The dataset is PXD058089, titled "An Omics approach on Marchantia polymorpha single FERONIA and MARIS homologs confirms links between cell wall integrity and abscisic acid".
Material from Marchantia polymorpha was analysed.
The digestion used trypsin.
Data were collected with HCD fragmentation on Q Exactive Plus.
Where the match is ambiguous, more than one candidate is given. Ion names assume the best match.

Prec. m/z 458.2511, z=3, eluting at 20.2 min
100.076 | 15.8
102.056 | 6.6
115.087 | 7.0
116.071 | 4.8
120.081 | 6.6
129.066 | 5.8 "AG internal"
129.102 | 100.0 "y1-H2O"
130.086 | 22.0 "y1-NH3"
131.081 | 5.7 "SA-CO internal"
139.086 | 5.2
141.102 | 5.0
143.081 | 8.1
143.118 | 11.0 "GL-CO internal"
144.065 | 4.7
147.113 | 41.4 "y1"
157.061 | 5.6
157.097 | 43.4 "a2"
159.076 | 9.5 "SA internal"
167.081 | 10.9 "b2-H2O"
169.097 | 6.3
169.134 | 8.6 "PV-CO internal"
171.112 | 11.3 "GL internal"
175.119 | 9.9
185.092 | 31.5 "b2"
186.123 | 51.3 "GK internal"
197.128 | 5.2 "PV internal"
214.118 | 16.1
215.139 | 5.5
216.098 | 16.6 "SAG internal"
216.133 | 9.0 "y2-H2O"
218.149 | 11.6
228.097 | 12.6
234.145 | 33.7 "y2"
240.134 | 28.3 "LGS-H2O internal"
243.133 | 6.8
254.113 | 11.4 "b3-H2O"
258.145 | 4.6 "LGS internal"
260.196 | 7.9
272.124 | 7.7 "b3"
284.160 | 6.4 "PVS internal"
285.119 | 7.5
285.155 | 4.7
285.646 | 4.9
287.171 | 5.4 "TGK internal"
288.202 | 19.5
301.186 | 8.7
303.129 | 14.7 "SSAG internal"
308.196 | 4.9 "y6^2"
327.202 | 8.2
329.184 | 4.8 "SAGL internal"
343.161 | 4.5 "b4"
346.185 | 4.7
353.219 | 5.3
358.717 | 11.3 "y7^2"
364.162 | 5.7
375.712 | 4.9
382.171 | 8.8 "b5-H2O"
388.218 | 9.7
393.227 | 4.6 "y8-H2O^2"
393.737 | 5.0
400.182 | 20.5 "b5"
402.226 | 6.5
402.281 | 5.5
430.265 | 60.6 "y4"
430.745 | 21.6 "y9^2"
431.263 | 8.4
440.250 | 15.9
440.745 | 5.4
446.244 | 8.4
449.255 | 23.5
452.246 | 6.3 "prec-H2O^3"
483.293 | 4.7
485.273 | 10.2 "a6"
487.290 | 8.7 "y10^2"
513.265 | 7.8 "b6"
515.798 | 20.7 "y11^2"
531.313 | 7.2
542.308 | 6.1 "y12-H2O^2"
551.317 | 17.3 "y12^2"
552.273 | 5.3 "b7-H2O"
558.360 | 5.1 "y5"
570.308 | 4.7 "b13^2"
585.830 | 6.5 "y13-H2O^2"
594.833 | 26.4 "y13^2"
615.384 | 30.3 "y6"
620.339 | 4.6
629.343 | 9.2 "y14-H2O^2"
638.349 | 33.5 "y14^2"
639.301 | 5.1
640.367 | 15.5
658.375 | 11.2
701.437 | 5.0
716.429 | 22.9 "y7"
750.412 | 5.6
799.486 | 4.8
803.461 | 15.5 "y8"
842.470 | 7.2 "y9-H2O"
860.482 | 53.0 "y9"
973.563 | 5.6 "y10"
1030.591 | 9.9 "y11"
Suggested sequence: PSSAGLGSTGKPVSK (confidence 99%)
Chemical formula: C58H101N17O21
Monoisotopic mass: 1371.7358 Da
From protein: Ig-like domain-containing protein (MARPO_0023s0068, A0A2R6XCJ3)
Observed mass: 1371.731 Da
Order not shown by the fragments: P12-V13